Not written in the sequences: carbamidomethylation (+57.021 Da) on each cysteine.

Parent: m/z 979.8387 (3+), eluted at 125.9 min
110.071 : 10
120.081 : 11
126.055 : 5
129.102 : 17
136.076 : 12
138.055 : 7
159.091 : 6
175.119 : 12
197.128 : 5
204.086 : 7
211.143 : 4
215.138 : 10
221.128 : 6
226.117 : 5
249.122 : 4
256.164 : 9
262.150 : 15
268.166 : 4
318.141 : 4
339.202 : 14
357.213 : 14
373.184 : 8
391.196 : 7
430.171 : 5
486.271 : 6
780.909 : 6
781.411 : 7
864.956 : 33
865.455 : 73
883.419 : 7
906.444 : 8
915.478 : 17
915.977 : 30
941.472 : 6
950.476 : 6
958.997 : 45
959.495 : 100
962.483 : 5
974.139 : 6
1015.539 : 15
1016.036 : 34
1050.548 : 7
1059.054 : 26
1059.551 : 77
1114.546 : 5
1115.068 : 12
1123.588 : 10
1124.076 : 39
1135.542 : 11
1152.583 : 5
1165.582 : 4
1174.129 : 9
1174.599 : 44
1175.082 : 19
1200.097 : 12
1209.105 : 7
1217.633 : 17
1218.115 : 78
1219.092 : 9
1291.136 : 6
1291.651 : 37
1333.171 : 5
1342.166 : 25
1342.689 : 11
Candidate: AAITFSTESLSTPAPQVFLQATREESR [high]
Modifications: none
Theoretical neutral mass: 2936.4880 Da
Precursor error: +2.1 ppm
Backbone bonds with an ion: 12 of 26
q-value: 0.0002
Annotation:
ion	m/z
y1	175.119
y2	262.150
y3	391.196
y13++	780.909
y15++	864.956
y16++	915.478
y17++	958.997
y18++	1015.539
y19++	1059.054
y20++	1123.588
y23++	1291.136
b3	256.164
b4	357.213
y3-H2O	373.184
y17-NH3++	950.476
y19-NH3++	1050.548
y20-NH3++	1115.068
y21-NH3++	1165.582
y22-NH3++	1209.105
y24-NH3++	1333.171
b4-H2O	339.202
b5-H2O	486.271
F immonium	120.081
y13++ isotope	781.411
y16++ isotope	915.977
y17++ isotope	959.495
y18++ isotope	1016.036

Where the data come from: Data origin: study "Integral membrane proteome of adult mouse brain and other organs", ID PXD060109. Source organism: Mus musculus. Conditions of this sample: genotype: wild type; material: forebrain; extract: integral membrane fraction (carbonate-extracted); time: adult. The peptides come from proteins digested with trypsin.